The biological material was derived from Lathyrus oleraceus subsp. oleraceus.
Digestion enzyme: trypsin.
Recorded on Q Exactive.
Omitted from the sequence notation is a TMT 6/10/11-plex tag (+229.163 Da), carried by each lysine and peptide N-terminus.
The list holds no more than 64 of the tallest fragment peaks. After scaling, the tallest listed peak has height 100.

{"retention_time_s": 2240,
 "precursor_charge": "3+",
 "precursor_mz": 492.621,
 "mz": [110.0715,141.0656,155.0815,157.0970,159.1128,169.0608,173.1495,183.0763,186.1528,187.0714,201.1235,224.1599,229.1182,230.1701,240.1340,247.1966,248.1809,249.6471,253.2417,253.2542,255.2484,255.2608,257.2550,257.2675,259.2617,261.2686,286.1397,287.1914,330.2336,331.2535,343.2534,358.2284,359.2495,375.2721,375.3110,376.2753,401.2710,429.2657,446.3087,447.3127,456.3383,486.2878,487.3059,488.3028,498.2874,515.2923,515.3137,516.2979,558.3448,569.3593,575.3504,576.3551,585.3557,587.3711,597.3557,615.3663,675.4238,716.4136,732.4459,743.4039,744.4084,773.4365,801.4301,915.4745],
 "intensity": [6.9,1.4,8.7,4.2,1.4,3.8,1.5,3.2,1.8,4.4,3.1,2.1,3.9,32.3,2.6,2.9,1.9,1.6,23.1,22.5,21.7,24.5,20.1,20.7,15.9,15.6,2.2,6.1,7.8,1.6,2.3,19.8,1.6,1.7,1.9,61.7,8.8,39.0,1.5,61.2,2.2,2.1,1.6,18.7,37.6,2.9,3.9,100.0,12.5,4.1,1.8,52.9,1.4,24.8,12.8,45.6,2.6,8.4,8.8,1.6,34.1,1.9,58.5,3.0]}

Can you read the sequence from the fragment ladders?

Precursor m/z 492.621 at 3+ works out to 1474.841 Da neutral mass.

Reading the y ions from the C-terminus, with water plus a proton (19.018) as the start:
y1 376.2753: +357.2575 = K(+229.16)
y2 447.3127: +71.0374 = A
y3 576.3551: +129.0424 = E
y4 675.4238: +99.0687 = V
y5 732.4459: +57.0221 = G
Last y ion to MH+: 743.40 = an open gap

b series, read from the N-terminus, starting from a proton (1.007):
b1 287.1914: +286.1841 = G with the terminal +229.16
b2 358.2284: +71.0370 = A
b3 429.2657: +71.0373 = A
b4 516.2979: +87.0322 = S
b5 615.3663: +99.0684 = V
b6 744.4084: +129.0421 = E
b7 801.4301: +57.0217 = G

The peptide comes out as GAASVEGVEAK, calculated mass 1474.840 Da.

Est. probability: 0.99
Annotation: y1 = 376.2753, y2 = 447.3127, y2^2 = 224.1599, y3 = 576.3551, y4 = 675.4238, y5 = 732.4459, b1 = 287.1914, b2 = 358.2284, b3 = 429.2657, b4 = 516.2979, b5 = 615.3663, b6 = 744.4084, b7 = 801.4301, y1-NH3 = 359.2495, y3-H2O = 558.3448, y8-H2O^2 = 515.2923, b4-H2O = 498.2874, b5-H2O = 597.3557, a2 = 330.2336, a3 = 401.2710, a4 = 488.3028, a5 = 587.3711, a6 = 716.4136, a7 = 773.4365, GV internal = 157.0970, EG-H2O internal = 169.0608, EG internal = 187.0714, VE-CO internal = 201.1235, VE internal = 229.1182, VEG internal = 286.1397, whole tag = 230.1701